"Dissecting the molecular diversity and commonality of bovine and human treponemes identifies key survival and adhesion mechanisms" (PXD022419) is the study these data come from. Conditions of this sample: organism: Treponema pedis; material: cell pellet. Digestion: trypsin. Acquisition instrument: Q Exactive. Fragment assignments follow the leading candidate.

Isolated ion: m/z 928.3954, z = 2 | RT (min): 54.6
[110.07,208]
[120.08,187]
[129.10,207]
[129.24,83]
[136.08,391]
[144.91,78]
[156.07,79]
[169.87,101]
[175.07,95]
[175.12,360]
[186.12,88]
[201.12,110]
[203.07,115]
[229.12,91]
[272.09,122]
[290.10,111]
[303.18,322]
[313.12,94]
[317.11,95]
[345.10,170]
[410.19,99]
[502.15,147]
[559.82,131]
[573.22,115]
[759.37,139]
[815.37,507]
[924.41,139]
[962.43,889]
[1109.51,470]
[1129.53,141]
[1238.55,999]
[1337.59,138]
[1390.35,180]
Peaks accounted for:
1238.55 → y10
962.43 → y8
815.37 → y7
1109.51 → y9
136.08 → Y immonium
175.12 → y1
303.18 → y3
120.08 → F immonium
345.10 → DDN internal
502.15 → b5-NH3
272.09 → b3-H2O
203.07 → SD internal
290.10 → b3
201.12 → VE-CO internal
175.07 → b2
229.12 → VE internal
First choice: SSDDNVEFFGYYEGAR
Conf.: almost certain
Other contenders: n/a
Formula: C82H110N20O30; Calculated monoisotopic mass: 1854.7697 Da; Cleavages seen: 8 of 15; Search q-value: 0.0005; Protein match: HAMP domain-containing protein (TPE_0358, S6A7X7); Measured neutral mass: 1854.776 Da; Residues the ladder does not order: D4-V6, G10-E13, G14-A15